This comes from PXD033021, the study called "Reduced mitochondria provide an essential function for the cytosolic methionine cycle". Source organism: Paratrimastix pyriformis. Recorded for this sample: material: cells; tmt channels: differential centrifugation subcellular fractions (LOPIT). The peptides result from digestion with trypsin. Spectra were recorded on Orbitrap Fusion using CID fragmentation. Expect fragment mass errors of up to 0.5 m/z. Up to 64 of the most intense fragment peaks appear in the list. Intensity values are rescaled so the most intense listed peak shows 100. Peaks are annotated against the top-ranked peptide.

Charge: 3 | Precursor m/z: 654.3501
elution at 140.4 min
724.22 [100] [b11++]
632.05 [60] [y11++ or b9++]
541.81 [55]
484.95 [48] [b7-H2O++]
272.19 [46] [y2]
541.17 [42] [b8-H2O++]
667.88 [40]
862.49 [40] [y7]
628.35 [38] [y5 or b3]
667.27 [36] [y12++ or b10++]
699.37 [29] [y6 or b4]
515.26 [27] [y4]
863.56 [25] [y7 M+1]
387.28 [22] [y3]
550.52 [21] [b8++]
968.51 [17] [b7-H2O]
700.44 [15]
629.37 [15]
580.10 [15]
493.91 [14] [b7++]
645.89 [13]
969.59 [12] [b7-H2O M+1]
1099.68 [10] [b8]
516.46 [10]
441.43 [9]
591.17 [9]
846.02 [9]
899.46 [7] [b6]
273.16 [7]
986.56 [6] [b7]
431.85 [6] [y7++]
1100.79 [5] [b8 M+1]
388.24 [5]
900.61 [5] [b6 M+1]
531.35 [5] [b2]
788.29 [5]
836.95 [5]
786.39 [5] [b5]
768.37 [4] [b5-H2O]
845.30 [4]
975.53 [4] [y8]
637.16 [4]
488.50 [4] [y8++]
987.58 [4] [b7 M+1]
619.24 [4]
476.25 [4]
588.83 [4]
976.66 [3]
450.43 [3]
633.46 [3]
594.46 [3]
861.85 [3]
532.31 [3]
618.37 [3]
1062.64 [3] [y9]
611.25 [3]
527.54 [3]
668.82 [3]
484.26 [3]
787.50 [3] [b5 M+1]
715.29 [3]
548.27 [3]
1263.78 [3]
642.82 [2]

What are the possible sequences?
(tmt)-WDPASLSIYAIQDPR [99%]

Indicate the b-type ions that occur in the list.
b2, b5, b6, b7, b8 and b11.

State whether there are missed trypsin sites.
No, none.